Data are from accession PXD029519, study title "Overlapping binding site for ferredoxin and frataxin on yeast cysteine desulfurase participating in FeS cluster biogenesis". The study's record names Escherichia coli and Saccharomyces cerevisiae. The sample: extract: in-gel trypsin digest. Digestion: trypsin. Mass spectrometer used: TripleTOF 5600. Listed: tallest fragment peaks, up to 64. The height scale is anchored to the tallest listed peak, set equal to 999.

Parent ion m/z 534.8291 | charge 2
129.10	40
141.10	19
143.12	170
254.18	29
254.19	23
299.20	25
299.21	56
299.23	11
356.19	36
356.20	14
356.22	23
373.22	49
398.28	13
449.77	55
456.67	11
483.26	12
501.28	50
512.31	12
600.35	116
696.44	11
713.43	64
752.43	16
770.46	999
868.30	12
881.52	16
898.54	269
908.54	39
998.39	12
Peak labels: [(373.22, "y3"), (501.28, "y4"), (600.35, "y5"), (713.43, "y6"), (770.46, "y7"), (898.54, "y8"), (449.77, "y8²⁺"), (299.21, "b2"), (356.22, "b3"), (696.44, "b6"), (356.19, "y3-NH3"), (483.26, "y4-H2O"), (752.43, "y7-H2O"), (881.52, "y8-NH3"), (143.12, "a1"), (398.28, "KGLV internal")]
Shortlist:
- [Carbamidomethyl]-IKGLVQPTR - 0.80
- anything else - 0.20
Measured neutral mass: 1067.644 Da